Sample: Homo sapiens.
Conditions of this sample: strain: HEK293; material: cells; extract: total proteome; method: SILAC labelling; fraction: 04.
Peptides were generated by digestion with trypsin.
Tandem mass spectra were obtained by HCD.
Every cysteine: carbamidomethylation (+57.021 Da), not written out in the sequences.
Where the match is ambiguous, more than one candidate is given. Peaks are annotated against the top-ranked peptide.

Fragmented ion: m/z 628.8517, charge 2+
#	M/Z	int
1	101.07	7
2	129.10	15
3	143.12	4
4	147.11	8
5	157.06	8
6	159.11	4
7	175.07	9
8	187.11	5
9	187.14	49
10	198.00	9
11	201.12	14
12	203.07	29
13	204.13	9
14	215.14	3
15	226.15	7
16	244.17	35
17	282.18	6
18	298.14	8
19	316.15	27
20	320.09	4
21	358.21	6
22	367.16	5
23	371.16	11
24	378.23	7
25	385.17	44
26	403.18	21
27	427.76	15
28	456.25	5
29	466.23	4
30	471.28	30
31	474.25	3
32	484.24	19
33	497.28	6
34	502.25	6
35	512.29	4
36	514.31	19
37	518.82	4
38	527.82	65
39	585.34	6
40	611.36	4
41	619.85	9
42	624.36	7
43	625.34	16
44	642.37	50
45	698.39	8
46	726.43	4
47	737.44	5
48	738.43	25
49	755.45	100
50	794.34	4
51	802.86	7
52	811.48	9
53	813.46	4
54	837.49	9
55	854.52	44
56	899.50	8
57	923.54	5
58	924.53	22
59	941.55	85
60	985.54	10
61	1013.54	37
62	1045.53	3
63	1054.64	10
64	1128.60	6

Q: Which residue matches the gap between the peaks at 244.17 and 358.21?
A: That is a gap of 114.04, so it matches asparagine (N) (residue mass 114.04).

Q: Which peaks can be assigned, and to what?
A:
m/z 147.11: y1+ +K
m/z 244.17: y2+ +P
m/z 358.21: y3+ +N
m/z 514.31: y4+ +R
m/z 642.37: y5+ +Q
m/z 755.45: y6+ +I
m/z 378.23: y6++
m/z 854.52: y7+ +V
m/z 427.76: y7++
m/z 941.55: y8+ +S
m/z 471.28: y8++
m/z 1054.64: y9+ +L
m/z 527.82: y9++
m/z 585.34: y10++ +D
m/z 203.07: b2+ +SD
m/z 316.15: b3+ +L
m/z 403.18: b4+ +S
m/z 502.25: b5+ +V
m/z 899.50: b8+ +IQR
m/z 1013.54: b9+ +N
m/z 129.10: y1-H2O+
m/z 226.15: y2-H2O+
m/z 497.28: y4-NH3+
m/z 625.34: y5-NH3+
m/z 738.43: y6-NH3+
m/z 837.49: y7-NH3+
m/z 923.54: y8-H2O+
m/z 924.53: y8-NH3+
m/z 518.82: y9-H2O++
m/z 298.14: b3-H2O+
m/z 385.17: b4-H2O+
m/z 484.24: b5-H2O+
m/z 175.07: a2+
m/z 474.25: a5+
m/z 985.54: a9+
m/z 619.85: precursor-H2O++
m/z 159.11: int SV-CO
m/z 187.11: int SV
m/z 201.12: int LS
m/z 512.29: int IQRN
m/z 101.07: imm Q

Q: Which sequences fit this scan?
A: {"SDLSVIQRNPK": "99%"}

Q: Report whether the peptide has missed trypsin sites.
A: Yes, 1: after R8.

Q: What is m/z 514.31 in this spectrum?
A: Identity of m/z 514.31: y4+ - the last 4 residues (RNPK), charge 1+.

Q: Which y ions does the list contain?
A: y1, y2, y3, y4, y5, y6, y7, y8, y9 and y10.

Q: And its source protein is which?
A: U3 small nucleolar RNA-associated protein 14 homolog A (UTP14A, Q9BVJ6), residues 745 to 755.